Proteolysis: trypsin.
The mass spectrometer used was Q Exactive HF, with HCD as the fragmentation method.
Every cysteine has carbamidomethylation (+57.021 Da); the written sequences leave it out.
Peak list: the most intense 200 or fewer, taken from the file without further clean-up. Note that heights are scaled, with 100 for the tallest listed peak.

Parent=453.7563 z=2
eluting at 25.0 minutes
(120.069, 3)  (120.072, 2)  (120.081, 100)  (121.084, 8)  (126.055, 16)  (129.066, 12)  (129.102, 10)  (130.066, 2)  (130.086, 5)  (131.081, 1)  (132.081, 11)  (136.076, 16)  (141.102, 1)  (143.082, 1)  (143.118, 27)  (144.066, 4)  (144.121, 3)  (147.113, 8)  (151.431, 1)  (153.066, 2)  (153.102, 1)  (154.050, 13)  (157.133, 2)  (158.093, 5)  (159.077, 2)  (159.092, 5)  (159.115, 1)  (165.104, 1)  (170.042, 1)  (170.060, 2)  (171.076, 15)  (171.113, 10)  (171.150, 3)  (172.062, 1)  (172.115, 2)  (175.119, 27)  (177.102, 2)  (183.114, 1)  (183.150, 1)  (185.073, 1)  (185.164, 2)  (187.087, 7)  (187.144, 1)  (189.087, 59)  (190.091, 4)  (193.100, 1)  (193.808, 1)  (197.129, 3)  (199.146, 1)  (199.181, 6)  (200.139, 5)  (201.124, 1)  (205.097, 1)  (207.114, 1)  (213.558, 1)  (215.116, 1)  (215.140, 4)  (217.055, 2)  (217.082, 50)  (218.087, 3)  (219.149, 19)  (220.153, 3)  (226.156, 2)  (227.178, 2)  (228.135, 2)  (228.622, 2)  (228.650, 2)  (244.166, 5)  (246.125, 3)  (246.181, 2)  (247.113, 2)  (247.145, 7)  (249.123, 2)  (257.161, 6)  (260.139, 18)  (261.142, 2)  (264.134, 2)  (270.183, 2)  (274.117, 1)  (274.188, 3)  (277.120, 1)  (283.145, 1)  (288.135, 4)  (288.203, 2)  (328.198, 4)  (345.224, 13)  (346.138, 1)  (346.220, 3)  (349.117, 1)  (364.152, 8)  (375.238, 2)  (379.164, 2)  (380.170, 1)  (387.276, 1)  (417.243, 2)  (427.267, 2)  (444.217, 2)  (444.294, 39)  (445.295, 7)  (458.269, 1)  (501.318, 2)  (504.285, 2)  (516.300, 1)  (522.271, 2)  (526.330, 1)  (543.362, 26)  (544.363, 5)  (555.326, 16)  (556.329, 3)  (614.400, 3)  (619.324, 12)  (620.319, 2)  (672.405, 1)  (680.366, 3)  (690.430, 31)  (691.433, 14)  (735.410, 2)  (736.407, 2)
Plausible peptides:
#1 SEFVVAVR, probability 99%
Modifications: none
Molecular formula: C41H67N11O12
Precursor error: +1.1 ppm
Bond coverage: 6 of 7
Observed mass: 905.498 Da
Order not shown by the fragments: S1-E2
Marked peaks: imm F at 120.08 | imm F isotope at 121.08 | VA-CO internal at 143.12 | VA-CO internal isotope at 144.12 | y1-NH3 at 158.09 | VA internal at 171.11 | VV-CO internal at 171.15 | VA internal isotope at 172.12 | y1 at 175.12 | a2 at 189.09 | a2 isotope at 190.09 | VV internal at 199.15 | b2 at 217.08 | b2 isotope at 218.09 | FV-CO internal at 219.15 | FV-CO internal isotope at 220.15 | FV internal at 247.15 | EF-CO internal at 249.12 | y2-NH3 at 257.16 | VVA internal at 270.18 | y2 at 274.19 | EF internal at 277.12 | y3-NH3 at 328.20 | y3 at 345.22 | b3-H2O at 346.14 | b3 at 364.15 | y4-NH3 at 427.27 | y4 at 444.29 | y4 isotope at 445.30 | y5-NH3 at 526.33 | y5 at 543.36 | y5 isotope at 544.36 | y6 at 690.43 | y6 isotope at 691.43